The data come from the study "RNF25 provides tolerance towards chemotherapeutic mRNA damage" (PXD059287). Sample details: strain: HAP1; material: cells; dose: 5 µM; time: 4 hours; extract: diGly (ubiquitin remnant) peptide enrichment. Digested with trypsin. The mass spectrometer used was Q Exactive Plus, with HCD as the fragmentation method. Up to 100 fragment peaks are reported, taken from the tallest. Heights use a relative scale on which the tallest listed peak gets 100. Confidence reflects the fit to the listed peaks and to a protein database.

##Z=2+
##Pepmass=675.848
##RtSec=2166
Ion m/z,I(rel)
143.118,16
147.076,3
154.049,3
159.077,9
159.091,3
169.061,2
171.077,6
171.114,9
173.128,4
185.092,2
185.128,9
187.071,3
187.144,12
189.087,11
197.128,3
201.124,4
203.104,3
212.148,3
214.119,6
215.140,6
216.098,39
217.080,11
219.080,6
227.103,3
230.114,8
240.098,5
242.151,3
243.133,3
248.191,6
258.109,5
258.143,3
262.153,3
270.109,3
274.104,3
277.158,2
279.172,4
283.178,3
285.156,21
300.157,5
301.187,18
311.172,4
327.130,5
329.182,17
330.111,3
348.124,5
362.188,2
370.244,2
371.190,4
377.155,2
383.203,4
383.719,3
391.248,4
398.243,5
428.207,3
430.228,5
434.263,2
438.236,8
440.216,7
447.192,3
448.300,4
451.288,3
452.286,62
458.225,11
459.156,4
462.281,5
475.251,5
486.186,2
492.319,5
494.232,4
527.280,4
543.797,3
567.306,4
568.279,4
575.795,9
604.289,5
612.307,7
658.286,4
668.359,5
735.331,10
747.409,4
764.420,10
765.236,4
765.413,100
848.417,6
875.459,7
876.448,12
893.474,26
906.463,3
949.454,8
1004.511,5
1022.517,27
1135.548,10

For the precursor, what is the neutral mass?
1349.681 Da, which is the difference m/z − 1.00728 multiplied by 2.

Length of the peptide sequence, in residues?
The peptide is 13 residues long.

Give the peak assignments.
143.118 [int GL-CO]; 159.077 [b2]; 171.114 [int GL]; 185.128 [y1]; 189.087 [int TD-CO]; 197.128 [int PV]; 215.140 [int LE-CO]; 216.098 [b3]; 217.080 [int TD]; 230.114 [int EQ-CO]; 240.098 [int EQ-H2O]; 242.151 [int AGL]; 243.133 [int LE]; 258.109 [int EQ]; 300.157 [int GLE]; 301.187 [a4]; 311.172 [b4-H2O]; 329.182 [b4]; 430.228 [a5]; 438.236 [y8-H2O^2+]; 440.216 [b5-H2O]; 452.286 [y4]; 458.225 [b5]; 568.279 [b6-H2O]; 668.359 [y6]; 747.409 [y7-H2O]; 765.413 [y7]; 875.459 [y8-H2O]; 876.448 [y8-NH3]; 893.474 [y8]; 1004.511 [y9-H2O]; 1022.517 [y9]

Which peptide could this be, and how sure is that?
SAGLEQPTDPVAR(+10.01) (confidence 99%)